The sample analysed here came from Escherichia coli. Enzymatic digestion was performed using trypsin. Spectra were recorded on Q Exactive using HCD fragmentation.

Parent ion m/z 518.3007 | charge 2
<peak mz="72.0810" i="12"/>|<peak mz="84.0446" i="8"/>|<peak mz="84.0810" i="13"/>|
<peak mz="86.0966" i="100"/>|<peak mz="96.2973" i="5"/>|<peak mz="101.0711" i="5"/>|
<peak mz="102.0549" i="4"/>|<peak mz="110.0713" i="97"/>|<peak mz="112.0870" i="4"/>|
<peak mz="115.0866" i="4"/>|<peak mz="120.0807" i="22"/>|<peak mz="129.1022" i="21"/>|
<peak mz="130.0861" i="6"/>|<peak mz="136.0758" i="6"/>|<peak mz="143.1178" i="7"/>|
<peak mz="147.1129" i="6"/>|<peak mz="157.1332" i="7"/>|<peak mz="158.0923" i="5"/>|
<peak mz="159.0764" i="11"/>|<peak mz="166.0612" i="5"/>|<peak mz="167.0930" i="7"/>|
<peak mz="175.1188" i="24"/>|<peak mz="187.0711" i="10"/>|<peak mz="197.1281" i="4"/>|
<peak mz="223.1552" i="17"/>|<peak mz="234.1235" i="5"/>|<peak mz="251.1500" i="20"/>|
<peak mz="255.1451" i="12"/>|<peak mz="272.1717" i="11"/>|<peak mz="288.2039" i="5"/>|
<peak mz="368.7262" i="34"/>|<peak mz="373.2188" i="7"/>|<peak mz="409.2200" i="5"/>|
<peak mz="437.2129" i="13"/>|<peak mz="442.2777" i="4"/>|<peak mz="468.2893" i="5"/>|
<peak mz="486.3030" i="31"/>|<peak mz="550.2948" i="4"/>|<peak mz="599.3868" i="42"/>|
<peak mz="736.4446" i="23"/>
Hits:
1. DAIHLLTPR (near certain)
Modifications: none; Formula: C46H78N14O13; Precursor mass error: -0.4 ppm; Matched intensity: 76%; Backbone bonds with an ion: 7 of 8; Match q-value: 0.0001; Taxon: Escherichia coli; Neutral mass: 1034.587 Da; Order not shown by the fragments: D1-A2
Fragment assignments:
imm. L/I 86.0966
imm. H 110.0713
y5 599.3868
y6^2+ 368.7262
y4 486.3030
y1 175.1188
y6 736.4446
internal IH 251.1500
internal IH-28 223.1552
b4 437.2129
y2-17 255.1451
y2 272.1717
a2 159.0764
b2 187.0711
y3 373.2188
a4 409.2200
y4-18 468.2893
y1-17 158.0923
imm. R-17 112.0870
b5 550.2948